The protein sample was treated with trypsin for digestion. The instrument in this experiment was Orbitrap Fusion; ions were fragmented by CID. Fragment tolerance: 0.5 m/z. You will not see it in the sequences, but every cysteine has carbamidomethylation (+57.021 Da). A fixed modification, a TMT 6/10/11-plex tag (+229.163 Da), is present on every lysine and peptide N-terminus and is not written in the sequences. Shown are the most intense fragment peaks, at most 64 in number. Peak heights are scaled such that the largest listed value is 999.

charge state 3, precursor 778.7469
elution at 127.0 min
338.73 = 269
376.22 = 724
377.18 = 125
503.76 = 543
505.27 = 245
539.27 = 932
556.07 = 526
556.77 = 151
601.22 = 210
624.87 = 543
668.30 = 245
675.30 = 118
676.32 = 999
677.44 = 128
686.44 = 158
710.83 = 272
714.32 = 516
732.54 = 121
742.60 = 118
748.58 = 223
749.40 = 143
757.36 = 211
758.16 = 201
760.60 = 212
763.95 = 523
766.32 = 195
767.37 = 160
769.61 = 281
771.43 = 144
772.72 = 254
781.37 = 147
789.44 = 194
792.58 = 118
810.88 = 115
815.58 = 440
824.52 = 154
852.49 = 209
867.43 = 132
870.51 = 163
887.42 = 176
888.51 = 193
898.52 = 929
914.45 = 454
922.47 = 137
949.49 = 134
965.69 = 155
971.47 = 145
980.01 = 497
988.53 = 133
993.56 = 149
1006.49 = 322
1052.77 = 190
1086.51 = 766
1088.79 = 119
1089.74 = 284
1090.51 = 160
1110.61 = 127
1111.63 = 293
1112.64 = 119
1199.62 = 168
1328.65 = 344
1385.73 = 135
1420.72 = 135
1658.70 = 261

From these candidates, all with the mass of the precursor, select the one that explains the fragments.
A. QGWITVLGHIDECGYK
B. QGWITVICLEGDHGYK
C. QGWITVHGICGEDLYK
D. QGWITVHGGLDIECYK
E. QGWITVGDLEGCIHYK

Answer: E (QGWITVGDLEGCIHYK).

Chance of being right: 99%
Fragment matches: 376.22 [y1] | 539.27 [y2] | 676.32 [y3] | 338.73 [y3(2+)] | 789.44 [y4] | 949.49 [y5] | 1006.49 [y6] | 503.76 [y6(2+)] | 624.87 [y8(2+)] | 1420.72 [y10] | 710.83 [y10(2+)] | 760.60 [y11(2+)] | 810.88 [y12(2+)] | 867.43 [y13(2+)] | 601.22 [b3] | 714.32 [b4] | 815.58 [b5] | 914.45 [b6] | 971.47 [b7] | 1086.51 [b8] | 1199.62 [b9] | 1328.65 [b10] | 1385.73 [b11] | 1658.70 [b13] | 898.52 [b14(2+)] | 980.01 [b15(2+)] | 771.43 [y4-H2O] | 772.72 [prec-H2O(3+)] | 377.18 [y1 iso1] | 677.44 [y3 iso1]